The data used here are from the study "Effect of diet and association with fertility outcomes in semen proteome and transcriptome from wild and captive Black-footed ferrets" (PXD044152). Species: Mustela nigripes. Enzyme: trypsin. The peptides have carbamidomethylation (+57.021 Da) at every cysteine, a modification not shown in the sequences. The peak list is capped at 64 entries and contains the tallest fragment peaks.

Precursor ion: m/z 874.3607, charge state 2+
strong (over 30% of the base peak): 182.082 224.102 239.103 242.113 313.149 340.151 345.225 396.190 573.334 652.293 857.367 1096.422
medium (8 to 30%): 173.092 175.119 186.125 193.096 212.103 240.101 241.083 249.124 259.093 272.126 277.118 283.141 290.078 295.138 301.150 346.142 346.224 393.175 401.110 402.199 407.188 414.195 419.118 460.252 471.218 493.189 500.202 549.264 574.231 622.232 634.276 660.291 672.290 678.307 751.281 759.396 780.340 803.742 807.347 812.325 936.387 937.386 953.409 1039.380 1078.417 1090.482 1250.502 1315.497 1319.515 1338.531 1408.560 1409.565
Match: GKDTFEEECPGSATGY - very high
Share of listed intensity explained: 60%
Backbone bonds with an ion: 12 of 15
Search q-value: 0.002
Source protein: A-kinase anchor protein 4 (AKAP4, A0A8U0MUB6)
Residues: 553-568
Observed mass: 1746.707 Da
Termini: one end was not made by the enzyme
Stretches of unproven order: G1-K2, P10-G11, S12-A13
Fragment ions: 182.082: y1 | 239.103: y2 | 340.151: y3 | 652.293: y7 | 812.325: y8 | 186.125: b2 | 301.150: b3 | 402.199: b4 | 549.264: b5 | 678.307: b6 | 807.347: b7 | 936.387: b8 | 1096.422: b9 | 1250.502: b11 | 1408.560: b13 | 393.175: y4-H2O | 634.276: y7-H2O | 283.141: b3-H2O | 660.291: b6-H2O | 1078.417: b9-H2O | 1319.515: b12-H2O | 173.092: internal AT | 224.102: internal PGS-H2O | 241.083: internal EE-H2O | 242.113: internal PGS | 249.124: internal TF | 259.093: internal EE | 277.118: internal FE | 290.078: internal EC | 313.149: internal PGSA | 414.195: internal PGSAT | 471.218: internal PGSATG | 493.189: internal DTFE | 937.386: b8 iso1